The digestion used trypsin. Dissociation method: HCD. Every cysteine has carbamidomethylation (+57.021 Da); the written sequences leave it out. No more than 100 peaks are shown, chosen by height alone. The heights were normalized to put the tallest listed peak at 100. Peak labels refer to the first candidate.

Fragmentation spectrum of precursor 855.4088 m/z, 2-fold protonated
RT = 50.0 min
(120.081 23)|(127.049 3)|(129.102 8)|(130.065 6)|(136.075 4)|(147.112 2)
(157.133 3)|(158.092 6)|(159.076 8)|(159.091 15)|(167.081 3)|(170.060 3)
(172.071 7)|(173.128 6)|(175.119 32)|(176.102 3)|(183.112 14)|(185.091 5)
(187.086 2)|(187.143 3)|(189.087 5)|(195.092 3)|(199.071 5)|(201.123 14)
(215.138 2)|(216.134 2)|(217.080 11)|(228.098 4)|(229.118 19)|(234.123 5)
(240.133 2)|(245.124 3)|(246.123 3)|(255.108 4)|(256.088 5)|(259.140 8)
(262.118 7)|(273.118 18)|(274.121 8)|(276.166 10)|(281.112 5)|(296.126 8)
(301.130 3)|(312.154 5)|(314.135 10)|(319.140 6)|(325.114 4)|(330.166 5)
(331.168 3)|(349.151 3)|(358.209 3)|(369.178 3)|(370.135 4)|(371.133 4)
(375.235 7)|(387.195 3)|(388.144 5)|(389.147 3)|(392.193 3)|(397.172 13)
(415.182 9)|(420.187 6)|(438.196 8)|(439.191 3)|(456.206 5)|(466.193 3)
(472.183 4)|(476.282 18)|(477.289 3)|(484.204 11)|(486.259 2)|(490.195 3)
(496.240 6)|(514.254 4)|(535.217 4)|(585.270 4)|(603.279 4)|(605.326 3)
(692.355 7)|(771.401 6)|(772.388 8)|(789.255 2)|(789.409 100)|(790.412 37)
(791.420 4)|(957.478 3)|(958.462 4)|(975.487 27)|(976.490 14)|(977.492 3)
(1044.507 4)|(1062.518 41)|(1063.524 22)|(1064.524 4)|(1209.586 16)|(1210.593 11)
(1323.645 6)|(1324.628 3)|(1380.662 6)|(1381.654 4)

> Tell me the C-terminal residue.
That is arginine (R).

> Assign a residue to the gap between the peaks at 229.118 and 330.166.
The residue matching the gap of 101.048 is threonine (T), residue mass 101.048.

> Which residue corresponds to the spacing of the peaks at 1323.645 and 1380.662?
Observed 57.017, residue mass 57.021, matched to glycine (G).

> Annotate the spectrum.
* 175.119 = y1 +R
* 276.166 = y2 +T
* 375.235 = y3 +V
* 476.282 = y4 +T
* 605.326 = y5 +E
* 692.355 = y6 +S
* 789.409 = y7 +P
* 975.487 = y8 +W
* 1062.518 = y9 +S
* 1209.586 = y10 +F
* 1323.645 = y11 +N
* 1380.662 = y12 +G
* 229.118 = b2 +LD
* 330.166 = b3 +T
* 158.092 = y1-17
* 259.140 = y2-17
* 358.209 = y3-17
* 771.401 = y7-18
* 772.388 = y7-17
* 957.478 = y8-18
* 958.462 = y8-17
* 1044.507 = y9-18
* 312.154 = b3-18
* 369.178 = b4-18
* 484.204 = b5-17
* 201.123 = a2
* 159.076 = internal TG
* 167.081 = internal PS-18
* 172.071 = internal GN
* 185.091 = internal PS
* 189.087 = internal DT-28
* 199.071 = internal DT-18
* 217.080 = internal DT
* 234.123 = internal NF-28
* 255.108 = internal TGN-18
* 262.118 = internal NF
* 273.118 = internal TGN
* 296.126 = internal PSE-18
* 314.135 = internal PSE
* 319.140 = internal GNF
* 349.151 = internal NFS
* 388.144 = internal DTGN
* 415.182 = internal PSET
* 420.187 = internal TGNF
* 514.254 = internal PSETV
* 120.081 = Imm-F
* 159.091 = Imm-W
* 274.121 = internal TGN M+1
* 389.147 = internal DTGN M+1
* 477.289 = y4 M+1
* 790.412 = y7 M+1
* 791.420 = y7 M+2
* 976.490 = y8 M+1
* 977.492 = y8 M+2
* 1063.524 = y9 M+1
* 1064.524 = y9 M+2
* 1210.593 = y10 M+1
* 1381.654 = y12 M+1

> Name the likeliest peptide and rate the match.
LDTGNFSWPSETVTR, very strong

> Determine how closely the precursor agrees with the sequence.
Error -1.5 ppm vs. calculated m/z 855.4101.

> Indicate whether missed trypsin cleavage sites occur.
None present.